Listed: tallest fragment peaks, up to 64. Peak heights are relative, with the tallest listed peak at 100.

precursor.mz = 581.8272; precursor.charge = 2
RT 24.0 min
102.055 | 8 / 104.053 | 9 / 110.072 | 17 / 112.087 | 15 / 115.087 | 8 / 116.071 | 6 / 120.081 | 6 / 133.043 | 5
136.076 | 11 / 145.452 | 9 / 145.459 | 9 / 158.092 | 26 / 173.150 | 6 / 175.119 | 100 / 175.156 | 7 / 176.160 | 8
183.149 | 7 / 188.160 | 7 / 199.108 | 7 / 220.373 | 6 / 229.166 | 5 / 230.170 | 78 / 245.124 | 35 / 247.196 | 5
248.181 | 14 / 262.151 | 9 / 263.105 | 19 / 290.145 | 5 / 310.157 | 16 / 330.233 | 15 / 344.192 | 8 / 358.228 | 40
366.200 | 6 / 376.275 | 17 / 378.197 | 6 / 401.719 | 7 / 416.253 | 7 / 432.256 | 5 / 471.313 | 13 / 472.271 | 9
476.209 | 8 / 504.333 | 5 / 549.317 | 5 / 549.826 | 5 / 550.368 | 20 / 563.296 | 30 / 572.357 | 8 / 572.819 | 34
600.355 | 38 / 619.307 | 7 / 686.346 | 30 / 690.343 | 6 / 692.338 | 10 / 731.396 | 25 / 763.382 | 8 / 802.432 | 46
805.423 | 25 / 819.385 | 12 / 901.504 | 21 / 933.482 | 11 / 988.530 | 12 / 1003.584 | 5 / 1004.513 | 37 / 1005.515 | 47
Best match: [TMT6plex]-QLEMAVSR
ID confidence: confident, 99%
Molecular formula: C46[13C]4H88N13[15N]O15S; Monoisotopic mass: 1161.6379 Da; Precursor mass error: +1.7 ppm; Backbone bonds with an ion: 7 of 7; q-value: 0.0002; From protein: Acetylglutamate kinase (argB, A0A6P1ZMI7); Location: 137-144; Organism: Oceanidesulfovibrio marinus; Stretches of unproven order: none
Interpreted peaks:
  102.055 Imm-E
  104.053 Imm-M
  112.087 Imm-R-NH3
  158.092 y1-NH3
  175.119 y1
  230.170 whole tag
  245.124 y2-NH3
  262.151 y2
  330.233 a1
  344.192 y3-NH3
  358.228 b1
  432.256 y4
  471.313 b2
  563.296 y5
  572.357 a3
  572.819 precursor-H2O²⁺
  600.355 b3
  692.338 y6
  731.396 b4
  802.432 b5
  805.423 y7
  901.504 b6
  988.530 b7
Further peaks fit a co-eluting peptide: [TMT6plex]-NQM[Oxidation]AELQPIGEDR, charge 3, m/z 582.63; its peaks: y2 290.145, b2 472.271, y4 476.209, b3 619.307, y6 686.346, b4 690.343, b5 819.385

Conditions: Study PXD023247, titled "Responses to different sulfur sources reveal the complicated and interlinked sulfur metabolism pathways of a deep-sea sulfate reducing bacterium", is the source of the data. Organism: Oceanidesulfovibrio marinus. Conditions of this sample: run type: fraction series; strain: CS1; material: cells. Proteins were digested with trypsin. Data were collected with HCD fragmentation on Q Exactive Plus.